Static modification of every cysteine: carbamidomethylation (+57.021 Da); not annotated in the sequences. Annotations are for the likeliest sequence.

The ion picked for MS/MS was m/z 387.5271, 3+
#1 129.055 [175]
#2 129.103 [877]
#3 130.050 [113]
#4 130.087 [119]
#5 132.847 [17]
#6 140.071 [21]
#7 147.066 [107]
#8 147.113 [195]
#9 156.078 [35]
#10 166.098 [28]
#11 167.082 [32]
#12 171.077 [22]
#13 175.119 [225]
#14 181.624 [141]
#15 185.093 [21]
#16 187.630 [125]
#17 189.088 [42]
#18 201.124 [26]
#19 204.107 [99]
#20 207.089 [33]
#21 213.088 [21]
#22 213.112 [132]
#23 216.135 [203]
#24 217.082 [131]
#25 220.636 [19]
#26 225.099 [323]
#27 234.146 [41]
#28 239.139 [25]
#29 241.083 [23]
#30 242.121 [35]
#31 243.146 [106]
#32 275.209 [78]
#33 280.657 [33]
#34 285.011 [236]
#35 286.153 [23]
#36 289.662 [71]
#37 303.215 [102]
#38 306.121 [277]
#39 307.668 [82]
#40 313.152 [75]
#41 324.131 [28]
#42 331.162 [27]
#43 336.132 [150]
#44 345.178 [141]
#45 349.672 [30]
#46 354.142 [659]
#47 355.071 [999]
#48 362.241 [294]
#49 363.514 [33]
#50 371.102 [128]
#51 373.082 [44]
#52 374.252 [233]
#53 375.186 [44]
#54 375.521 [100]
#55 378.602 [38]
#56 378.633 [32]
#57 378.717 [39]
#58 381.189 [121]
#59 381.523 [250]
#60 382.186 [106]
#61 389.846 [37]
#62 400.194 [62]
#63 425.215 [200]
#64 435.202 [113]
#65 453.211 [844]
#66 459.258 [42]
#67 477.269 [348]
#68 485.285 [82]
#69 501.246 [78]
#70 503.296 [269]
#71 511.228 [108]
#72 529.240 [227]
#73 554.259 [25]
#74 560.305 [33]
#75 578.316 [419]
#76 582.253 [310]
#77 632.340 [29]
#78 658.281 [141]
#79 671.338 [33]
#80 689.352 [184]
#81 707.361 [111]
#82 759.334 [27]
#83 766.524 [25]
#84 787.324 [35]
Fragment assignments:
y_1: 175.119
y_2: 303.215
y_3: 374.252
y_3++: 187.630
y_4: 503.296
y_5: 632.340
b_2: 286.153
b_3: 400.194
b_4: 529.240
b_5: 658.281
b_6: 787.324
y_4-H2O: 485.285
y_4-H2O++: 243.146
y_5-H2O++: 307.668
b_3-H2O: 382.186
b_4-H2O: 511.228
a_4: 501.246
a_6: 759.334
parent-H2O+++: 381.523
ID: ERNEEEAKR 0.98
Modified residues: none | Molecular formula: C45H77N17O19 | Theoretical neutral mass: 1159.5582 Da | Mass error: +1.1 ppm | Bond coverage: 7 of 8 | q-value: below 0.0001 | Source protein: Serine/Arginine-related protein 53 (RSRC1, Q96IZ7) | Species: Homo sapiens | Stretches of unproven order: E1-R2
Probable co-eluting peptide: HSEVETDSKK (3+, m/z 387.19): y_1 147.113, b_2 225.099, y_2 275.209, b_3 354.142, y_3 362.241, b_4 453.211, y_4 477.269, y_5 578.316, b_5 582.253, y_6 707.361

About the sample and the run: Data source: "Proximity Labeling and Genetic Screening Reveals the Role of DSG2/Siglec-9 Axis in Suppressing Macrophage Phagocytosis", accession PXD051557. Sample origin: Homo sapiens. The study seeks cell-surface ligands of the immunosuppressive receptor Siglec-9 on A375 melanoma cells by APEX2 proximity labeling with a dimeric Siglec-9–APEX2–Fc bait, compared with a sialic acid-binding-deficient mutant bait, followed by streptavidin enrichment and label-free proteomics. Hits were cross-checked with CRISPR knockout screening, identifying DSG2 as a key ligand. The sample: strain: A375 melanoma cell line; material: cells; extract: streptavidin enrichment of biotinylated proteins. The proteins were cleaved with trypsin. Tandem mass spectra were obtained on Q Exactive by means of HCD fragmentation.